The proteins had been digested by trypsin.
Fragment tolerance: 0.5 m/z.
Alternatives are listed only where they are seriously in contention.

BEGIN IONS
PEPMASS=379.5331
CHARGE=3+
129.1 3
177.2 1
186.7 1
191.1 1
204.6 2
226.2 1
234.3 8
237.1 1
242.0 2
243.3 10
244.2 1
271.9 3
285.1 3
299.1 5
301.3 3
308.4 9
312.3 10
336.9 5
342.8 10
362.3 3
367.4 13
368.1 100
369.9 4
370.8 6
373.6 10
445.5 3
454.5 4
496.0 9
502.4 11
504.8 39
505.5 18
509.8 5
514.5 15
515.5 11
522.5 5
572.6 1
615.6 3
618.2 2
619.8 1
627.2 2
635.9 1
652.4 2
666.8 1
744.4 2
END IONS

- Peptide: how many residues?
  Residue count: 8.

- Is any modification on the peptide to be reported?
  Yes, oxidation to kynurenine on W6.

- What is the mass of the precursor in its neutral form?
  Multiplying (m/z − 1.00728) by 3 gives a neutral mass of 1135.577 Da.

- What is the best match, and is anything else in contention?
    KTYEIW(+3.99)HR | 90%

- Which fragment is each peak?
  y2+ 312.3
y3+ 502.4
y4+ 615.6
y4++ 308.4
y5+ 744.4
y6++ 454.5
y7++ 504.8
b4+ 522.5
y6-H2O++ 445.5
y7-H2O++ 496.0

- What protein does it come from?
  Chromodomain-helicase-DNA-binding protein 4 (CHD4, Q14839), residues 1724 to 1731.

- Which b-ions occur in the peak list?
  b4.

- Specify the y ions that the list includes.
  y2, y3, y4, y5, y6 and y7.

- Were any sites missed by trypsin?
  1, located after K1.